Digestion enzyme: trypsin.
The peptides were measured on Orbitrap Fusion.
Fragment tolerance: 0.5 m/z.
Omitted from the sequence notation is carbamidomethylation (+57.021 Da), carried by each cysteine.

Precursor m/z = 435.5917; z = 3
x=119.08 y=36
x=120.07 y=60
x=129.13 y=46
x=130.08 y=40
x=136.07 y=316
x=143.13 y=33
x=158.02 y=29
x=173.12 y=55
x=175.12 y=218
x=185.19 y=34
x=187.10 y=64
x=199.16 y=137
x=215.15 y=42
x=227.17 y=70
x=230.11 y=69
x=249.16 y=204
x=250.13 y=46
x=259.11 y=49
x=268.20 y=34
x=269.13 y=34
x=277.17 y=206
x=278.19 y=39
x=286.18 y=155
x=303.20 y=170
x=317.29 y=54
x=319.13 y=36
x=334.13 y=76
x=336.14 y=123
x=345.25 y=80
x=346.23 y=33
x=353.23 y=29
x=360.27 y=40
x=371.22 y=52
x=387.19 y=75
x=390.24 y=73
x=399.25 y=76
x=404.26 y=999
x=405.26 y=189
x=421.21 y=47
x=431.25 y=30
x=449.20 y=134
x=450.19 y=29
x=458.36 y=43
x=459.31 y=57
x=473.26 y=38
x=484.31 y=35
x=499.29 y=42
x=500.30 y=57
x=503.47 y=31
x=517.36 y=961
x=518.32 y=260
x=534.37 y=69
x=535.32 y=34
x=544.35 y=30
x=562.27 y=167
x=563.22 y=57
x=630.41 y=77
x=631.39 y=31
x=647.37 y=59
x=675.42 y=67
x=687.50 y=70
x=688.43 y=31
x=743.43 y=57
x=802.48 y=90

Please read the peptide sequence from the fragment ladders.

The precursor, m/z 435.5917 with charge state 3+, has neutral mass 1303.753 Da.

y series | from C-terminus | start H2O + H+ (19.018):
y1 175.12: +156.10 = R
y2 303.20: +128.08 = K/Q
y3 404.26: +101.06 = T
y4 517.36: +113.10 = L/I
y5 630.41: +113.05 = L/I
y6 687.50: +57.09 = G
y7 802.48: +114.98 = D
The last y ion falls 502.28 short of MH+, which corresponds to a gap, left open

b series read N-terminus first; origin at a proton (1.007):
b2 277.17: +276.16 = a gap that may be E + F, or E + M(+15.99), or L/I + Y (this step gives no order)
b3 390.24: +113.07 = L/I
b4 503.47: +113.23 = L/I
b6 675.42: +171.95 = a gap that may be A + T, or D + G (this step gives no order)

Result: [gap 276.16]LLDGLLT(K/Q)R, incomplete where a mass is shown. Mass does not tell L from I, so L stands for either.

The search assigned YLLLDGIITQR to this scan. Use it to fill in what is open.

- YL: calculated 276.147, observed 276.16
Calculated mass 1303.750 Da; observed 1303.753 Da.

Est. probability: 0.99
Peak annotations:
175.12,y1
303.20,y2
404.26,y3
517.36,y4
630.41,y5
687.50,y6
802.48,y7
458.36,y8 2+
277.17,b2
390.24,b3
503.47,b4
675.42,b6
286.18,y2-NH3
387.19,y3-NH3
499.29,y4-H2O
500.30,y4-NH3
449.20,y8-H2O 2+
562.27,y10-H2O 2+
249.16,a2
136.07,Imm-Y
405.26,y3 isotope
518.32,y4 isotope
631.39,y5 isotope
688.43,y6 isotope